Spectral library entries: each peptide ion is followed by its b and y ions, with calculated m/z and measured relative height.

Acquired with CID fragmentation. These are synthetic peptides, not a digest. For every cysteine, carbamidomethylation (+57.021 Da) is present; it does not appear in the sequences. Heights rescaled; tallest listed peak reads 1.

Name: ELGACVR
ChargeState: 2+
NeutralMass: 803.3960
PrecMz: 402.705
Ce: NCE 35
peak_mz: [175.119, 243.134, 253.131, 274.187, 281.642, 338.184, 371.193, 434.218, 505.255, 531.223, 562.277, 630.292, 675.361]
intensity: [0.313, 0.068, 0.013, 0.290, 0.427, 0.005, 0.018, 1.000, 0.053, 0.002, 0.324, 0.004, 0.001]
annotation: ["y1", "b2", "y4²⁺", "y2", "y5²⁺", "y6²⁺", "b4", "y3", "y4", "b5", "y5", "b6", "y6"]

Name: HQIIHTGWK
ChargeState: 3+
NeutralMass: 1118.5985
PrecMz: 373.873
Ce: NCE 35
peak_mz: [147.113, 167.100, 190.108, 246.134, 246.650, 266.125, 315.180, 333.192, 365.703, 379.209, 390.214, 394.214, 427.748, 487.254, 491.261, 492.293, 628.320, 629.352, 730.399, 741.404, 787.421, 854.488, 973.500]
intensity: [0.106, 0.001, 0.004, 0.019, 0.019, 0.188, 1.000, 0.030, 0.129, 0.142, 0.162, 0.111, 0.156, 0.504, 0.938, 0.669, 0.213, 0.071, 0.004, 0.027, 0.025, 0.008, 0.001]
annotation: ["y1", "y2²⁺", "b3²⁺", "y4²⁺", "b4²⁺", "b2", "b5²⁺", "y2", "b6²⁺", "b3", "y3", "b7²⁺", "y7²⁺", "b8²⁺", "y4", "b4", "y5", "b5", "b6", "y6", "b7", "y7", "b8"]

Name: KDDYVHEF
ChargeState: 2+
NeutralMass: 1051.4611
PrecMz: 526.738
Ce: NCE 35
peak_mz: [166.086, 244.129, 266.132, 295.129, 359.156, 379.677, 432.188, 444.198, 462.690, 522.219, 531.256, 621.288, 694.320, 758.347, 809.346, 887.389, 924.373]
intensity: [0.082, 0.056, 0.001, 0.071, 0.087, 0.295, 0.211, 1.000, 0.019, 0.010, 0.006, 0.141, 0.116, 0.490, 0.114, 0.053, 0.346]
annotation: ["y1", "b2", "y4²⁺", "y2", "b3", "b6²⁺", "y3", "b7²⁺", "y7²⁺", "b4", "y4", "b5", "y5", "b6", "y6", "b7", "y7"]

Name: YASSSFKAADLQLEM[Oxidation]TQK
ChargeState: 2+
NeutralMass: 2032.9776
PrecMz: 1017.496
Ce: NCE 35
peak_mz: [322.140, 376.219, 409.172, 457.224, 496.204, 523.254, 561.279, 571.280, 632.316, 635.309, 643.272, 652.297, 696.364, 756.372, 765.381, 769.898, 771.367, 813.414, 842.404, 856.930, 880.414, 893.440, 900.446, 913.441, 935.964, 944.443, 1006.524, 1028.468, 1121.551, 1141.552, 1192.588, 1263.625, 1269.611, 1382.695, 1391.720, 1511.738, 1538.788, 1625.820, 1658.773, 1712.852, 1759.821, 1799.884, 1870.922, 1887.879]
intensity: [0.034, 0.127, 0.053, 0.009, 0.042, 0.207, 0.027, 0.065, 0.004, 0.072, 0.156, 0.256, 0.130, 0.109, 0.392, 0.201, 0.268, 0.226, 0.674, 0.081, 0.078, 0.500, 0.632, 0.635, 0.147, 0.270, 0.970, 0.642, 0.500, 0.467, 0.623, 1.000, 0.323, 0.304, 0.368, 0.292, 0.086, 0.040, 0.082, 0.014, 0.038, 0.017, 0.020, 0.013]
annotation: ["b3", "y3", "b4", "b9²⁺", "b5", "y4", "y9²⁺", "b11²⁺", "y11²⁺", "b12²⁺", "b6", "y5", "y12²⁺", "b14²⁺", "y6", "y13²⁺", "b7", "y14²⁺", "b8", "y15²⁺", "b16²⁺", "y7", "y16²⁺", "b9", "y17²⁺", "b17²⁺", "y8", "b10", "y9", "b11", "y10", "y11", "b12", "b13", "y12", "b14", "y13", "y14", "b15", "y15", "b16", "y16", "y17", "b17"]

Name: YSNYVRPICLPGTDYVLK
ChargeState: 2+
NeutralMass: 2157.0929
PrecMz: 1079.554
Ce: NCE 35
peak_mz: [359.265, 365.146, 503.284, 522.329, 528.209, 577.277, 583.300, 627.277, 637.356, 682.345, 688.368, 738.403, 761.380, 766.419, 783.378, 795.425, 815.953, 818.893, 880.431, 892.477, 897.485, 900.425, 949.959, 954.506, 993.515, 998.022, 1005.562, 1006.501, 1153.546, 1165.592, 1266.630, 1278.676, 1363.683, 1375.729, 1420.704, 1521.752, 1531.830, 1630.899, 1636.779, 1793.962, 1799.842, 1898.911, 1995.037]
intensity: [0.052, 0.030, 0.020, 0.283, 0.044, 0.022, 0.026, 0.023, 0.064, 0.038, 0.017, 0.081, 0.018, 0.080, 0.361, 0.058, 0.040, 0.040, 0.042, 0.588, 0.075, 0.222, 0.280, 0.086, 0.195, 0.131, 0.129, 0.193, 0.124, 0.107, 1.000, 0.018, 0.056, 0.266, 0.053, 0.140, 0.075, 0.022, 0.717, 0.017, 0.082, 0.376, 0.012]
annotation: ["y3", "b3", "y9²⁺", "y4", "b4", "b9²⁺", "y10²⁺", "b5", "y5", "b11²⁺", "y12²⁺", "y6", "b13²⁺", "y13²⁺", "b6", "y7", "y14²⁺", "b14²⁺", "b7", "y8", "y15²⁺", "b15²⁺", "b16²⁺", "y16²⁺", "b8", "y17²⁺", "y9", "b17²⁺", "b9", "y10", "b10", "y11", "b11", "y12", "b12", "b13", "y13", "y14", "b14", "y15", "b15", "b16", "y17"]

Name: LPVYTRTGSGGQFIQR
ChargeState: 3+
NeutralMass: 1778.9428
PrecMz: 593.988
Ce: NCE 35
peak_mz: [175.119, 208.634, 211.144, 282.169, 303.178, 310.213, 346.198, 365.716, 403.219, 416.240, 416.262, 446.735, 473.276, 475.246, 488.267, 516.777, 525.770, 545.288, 563.330, 574.324, 603.821, 609.317, 654.344, 682.852, 691.389, 730.425, 735.876, 739.394, 748.410, 785.410, 803.423, 805.432, 831.472, 833.937, 888.494, 892.464, 949.485, 975.526, 1032.547, 1050.533, 1089.569, 1217.627, 1307.682]
intensity: [0.003, 0.001, 0.039, 0.009, 0.011, 0.025, 0.004, 0.007, 0.001, 0.027, 0.027, 0.005, 0.012, 0.004, 0.011, 0.007, 0.006, 0.007, 0.047, 0.012, 0.021, 0.020, 0.238, 0.017, 0.012, 0.007, 0.879, 0.013, 0.015, 1.000, 0.012, 0.022, 0.003, 0.428, 0.003, 0.005, 0.007, 0.004, 0.002, 0.005, 0.002, 0.001, 0.001]
annotation: ["y1", "y3²⁺", "b2", "y4²⁺", "y2", "b3", "y5²⁺", "b6²⁺", "y7²⁺", "b7²⁺", "y3", "y8²⁺", "b4", "y9²⁺", "b9²⁺", "b10²⁺", "y10²⁺", "b11²⁺", "y4", "b5", "y11²⁺", "b12²⁺", "y12²⁺", "b13²⁺", "y5", "b6", "y13²⁺", "b14²⁺", "y6", "y14²⁺", "b15²⁺", "y7", "b7", "y15²⁺", "b8", "y8", "y9", "b9", "b10", "y10", "b11", "b12", "y12"]

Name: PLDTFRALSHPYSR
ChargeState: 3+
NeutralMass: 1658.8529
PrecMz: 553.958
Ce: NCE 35
peak_mz: [175.119, 211.144, 213.111, 261.637, 326.171, 330.167, 365.698, 373.683, 401.216, 425.214, 427.219, 430.225, 457.758, 501.274, 522.267, 543.794, 569.804, 617.328, 618.330, 659.326, 667.852, 699.862, 725.365, 730.388, 746.358, 781.907, 801.425, 859.442, 914.509, 930.479, 1001.541, 1138.600]
intensity: [0.018, 0.053, 0.011, 0.096, 0.055, 0.032, 0.011, 0.012, 0.028, 0.050, 0.013, 0.015, 0.022, 0.066, 0.605, 0.019, 0.144, 0.054, 0.009, 0.056, 0.264, 0.023, 1.000, 0.020, 0.056, 0.445, 0.015, 0.006, 0.044, 0.007, 0.073, 0.035]
annotation: ["y1", "b2", "y3²⁺", "y4²⁺", "b3", "y5²⁺", "b6²⁺", "y6²⁺", "b7²⁺", "y3", "b4", "y7²⁺", "b8²⁺", "b9²⁺", "y4", "y9²⁺", "b10²⁺", "y10²⁺", "b11²⁺", "y5", "y11²⁺", "b12²⁺", "y12²⁺", "b6", "y6", "y13²⁺", "b7", "y7", "b8", "y8", "b9", "b10"]

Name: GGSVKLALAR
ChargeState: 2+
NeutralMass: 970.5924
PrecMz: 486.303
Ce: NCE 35
peak_mz: [175.119, 202.082, 215.126, 246.156, 301.151, 307.187, 336.232, 359.240, 363.729, 385.766, 399.248, 429.246, 429.282, 430.277, 457.793, 542.330, 543.361, 613.367, 671.456, 726.451, 770.525, 797.488, 857.557]
intensity: [0.061, 0.059, 0.001, 0.057, 0.074, 0.001, 0.130, 0.128, 0.001, 0.100, 0.005, 0.162, 0.162, 0.531, 0.059, 0.162, 1.000, 0.075, 0.604, 0.056, 0.050, 0.058, 0.007]
annotation: ["y1", "b3", "b5²⁺", "y2", "b4", "b7²⁺", "y6²⁺", "y3", "b8²⁺", "y7²⁺", "b9²⁺", "b5", "y8²⁺", "y4", "y9²⁺", "b6", "y5", "b7", "y6", "b8", "y7", "b9", "y8"]

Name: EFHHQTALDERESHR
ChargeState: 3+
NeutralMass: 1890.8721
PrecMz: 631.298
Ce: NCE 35
peak_mz: [175.119, 207.592, 264.630, 276.122, 277.118, 312.178, 340.151, 342.680, 399.210, 407.202, 414.177, 426.193, 464.715, 521.257, 528.253, 551.236, 556.776, 604.770, 607.300, 671.329, 679.295, 682.821, 684.354, 739.858, 747.342, 780.342, 790.858, 808.388, 813.396, 851.379, 859.388, 881.922, 928.423, 964.464, 1041.507, 1079.490, 1208.533, 1341.651]
intensity: [0.002, 0.001, 0.002, 0.003, 0.002, 0.004, 0.006, 0.060, 0.034, 1.000, 0.048, 0.003, 0.021, 0.017, 0.042, 0.025, 0.050, 0.060, 0.140, 0.301, 0.019, 0.005, 0.005, 0.590, 0.018, 0.007, 0.012, 0.050, 0.019, 0.031, 0.060, 0.011, 0.003, 0.010, 0.001, 0.098, 0.003, 0.001]
annotation: ["y1", "b3²⁺", "y4²⁺", "b4²⁺", "b2", "y2", "b5²⁺", "y5²⁺", "y3", "y6²⁺", "b3", "b7²⁺", "y7²⁺", "y8²⁺", "y4", "b4", "y9²⁺", "b10²⁺", "y10²⁺", "y11²⁺", "b5", "b11²⁺", "y5", "y12²⁺", "b12²⁺", "b6", "b13²⁺", "y13²⁺", "y6", "b7", "b14²⁺", "y14²⁺", "y7", "b8", "y8", "b9", "b10", "y11"]

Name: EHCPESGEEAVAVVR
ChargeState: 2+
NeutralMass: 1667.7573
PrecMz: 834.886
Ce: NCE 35
peak_mz: [267.109, 274.187, 372.224, 373.256, 399.148, 427.139, 436.745, 444.293, 465.256, 524.192, 528.190, 543.361, 563.709, 573.293, 614.398, 621.820, 648.762, 653.235, 698.296, 701.835, 740.267, 743.441, 770.365, 797.288, 872.484, 926.331, 929.505, 1016.537, 1055.373, 1126.411, 1145.580, 1225.479, 1242.632, 1296.516, 1395.584, 1402.663, 1494.653, 1539.722]
intensity: [0.069, 0.032, 0.001, 0.036, 0.001, 0.225, 0.001, 0.122, 0.001, 0.002, 0.001, 0.038, 0.001, 0.004, 0.057, 0.018, 0.002, 0.011, 0.002, 0.327, 0.013, 0.058, 0.132, 0.009, 0.032, 0.012, 0.130, 0.133, 0.009, 0.010, 0.027, 0.052, 1.000, 0.014, 0.020, 0.250, 0.019, 0.001]
annotation: ["b2", "y2", "y7²⁺", "y3", "b7²⁺", "b3", "y8²⁺", "y4", "y9²⁺", "b4", "b9²⁺", "y5", "b10²⁺", "y11²⁺", "y6", "y12²⁺", "b12²⁺", "b5", "b13²⁺", "y13²⁺", "b6", "y7", "y14²⁺", "b7", "y8", "b8", "y9", "y10", "b9", "b10", "y11", "b11", "y12", "b12", "b13", "y13", "b14", "y14"]

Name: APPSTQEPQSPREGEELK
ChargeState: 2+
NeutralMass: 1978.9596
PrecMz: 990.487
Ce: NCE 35
peak_mz: [353.182, 389.239, 454.230, 518.282, 575.304, 582.288, 635.325, 638.818, 699.847, 703.339, 704.346, 711.331, 731.850, 796.371, 808.384, 814.400, 857.916, 860.892, 906.442, 917.434, 936.442, 957.500, 1023.474, 1044.532, 1120.527, 1172.591, 1269.643, 1276.628, 1398.686, 1405.671, 1462.692, 1526.745, 1591.735, 1627.792, 1714.824, 1720.777, 1811.877, 1833.861]
intensity: [0.016, 0.019, 0.015, 0.012, 0.055, 0.064, 0.029, 0.005, 0.011, 0.009, 0.030, 0.296, 0.003, 0.024, 0.011, 0.098, 0.044, 0.114, 0.963, 0.359, 0.081, 0.341, 0.088, 0.176, 0.004, 0.021, 1.000, 0.027, 0.145, 0.061, 0.009, 0.043, 0.051, 0.034, 0.113, 0.050, 0.203, 0.013]
annotation: ["b4", "y3", "b5", "y4", "y5", "b6", "y11²⁺", "b12²⁺", "y12²⁺", "b13²⁺", "y6", "b7", "b14²⁺", "b15²⁺", "b8", "y14²⁺", "y15²⁺", "b16²⁺", "y16²⁺", "b17²⁺", "b9", "y8", "b10", "y9", "b11", "y10", "y11", "b12", "y12", "b13", "b14", "y13", "b15", "y14", "y15", "b16", "y16", "b17"]